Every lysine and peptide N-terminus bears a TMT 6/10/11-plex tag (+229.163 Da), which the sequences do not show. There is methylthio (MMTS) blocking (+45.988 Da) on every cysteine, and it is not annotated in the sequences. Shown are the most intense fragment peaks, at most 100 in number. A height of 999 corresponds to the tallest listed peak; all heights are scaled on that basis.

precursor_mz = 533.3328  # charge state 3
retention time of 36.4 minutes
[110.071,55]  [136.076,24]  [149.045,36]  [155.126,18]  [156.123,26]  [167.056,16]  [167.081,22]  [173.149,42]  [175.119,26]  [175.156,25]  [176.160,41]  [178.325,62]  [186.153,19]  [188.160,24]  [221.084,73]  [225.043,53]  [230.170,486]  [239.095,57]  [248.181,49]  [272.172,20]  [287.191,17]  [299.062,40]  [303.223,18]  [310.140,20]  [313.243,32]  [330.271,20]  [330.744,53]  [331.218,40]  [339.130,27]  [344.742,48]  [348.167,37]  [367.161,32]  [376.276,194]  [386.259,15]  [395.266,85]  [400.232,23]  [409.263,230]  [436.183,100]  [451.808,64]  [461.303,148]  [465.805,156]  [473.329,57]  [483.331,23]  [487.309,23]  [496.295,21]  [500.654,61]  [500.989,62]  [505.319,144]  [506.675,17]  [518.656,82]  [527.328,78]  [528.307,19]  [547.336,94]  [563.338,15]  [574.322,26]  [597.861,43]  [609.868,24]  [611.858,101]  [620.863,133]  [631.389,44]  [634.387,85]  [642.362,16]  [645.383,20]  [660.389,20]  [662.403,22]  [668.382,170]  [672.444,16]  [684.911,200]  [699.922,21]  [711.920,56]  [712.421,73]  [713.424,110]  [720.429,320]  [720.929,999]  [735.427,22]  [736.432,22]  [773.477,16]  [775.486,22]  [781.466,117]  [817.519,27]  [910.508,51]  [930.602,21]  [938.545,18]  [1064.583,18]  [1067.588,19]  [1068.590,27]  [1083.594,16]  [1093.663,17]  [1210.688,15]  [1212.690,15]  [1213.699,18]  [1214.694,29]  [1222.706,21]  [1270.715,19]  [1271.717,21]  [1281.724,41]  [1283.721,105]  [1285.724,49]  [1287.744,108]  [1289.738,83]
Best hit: TKELYEK
ID confidence: almost certain, 99%
Other contenders: none in contention
PTMs: only the fixed ones
Elemental formula: C65[13C]12H127N12[15N]3O20
Mass error: +4.4 ppm
Cleavages seen: 6 of 6
From protein: Titin (Ttn, A2ASS6)
Species: Mus musculus
Measured neutral mass: 1596.977 Da
Order not fixed by the main ion series: none
Peak annotations:
y1 376.276
y2 505.319
y3 668.382
y4 781.466
y5 910.508
y6(2+) 634.387
b1 331.218
b2(2+) 344.742
b3 817.519
b3(2+) 409.263
b4 930.602
b4(2+) 465.805
b5 1093.663
b5(2+) 547.336
b6 1222.706
b6(2+) 611.858
y2-H2O 487.309
a1 303.223
parent-H2O(3+) 527.328
Imm-Y 136.076
intact tag 230.170

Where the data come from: The sample comes from Mus musculus. Experimental condition: strain: C57BL/6J; material: quadriceps muscle; extract: TiO2 phosphopeptide enrichment (acetyl-lysine flow-through); sex: male; mixed groups: young, aged, aged + Corylin, pooled reference. The sample was digested using trypsin. Tandem mass spectra were obtained on Orbitrap Fusion Lumos.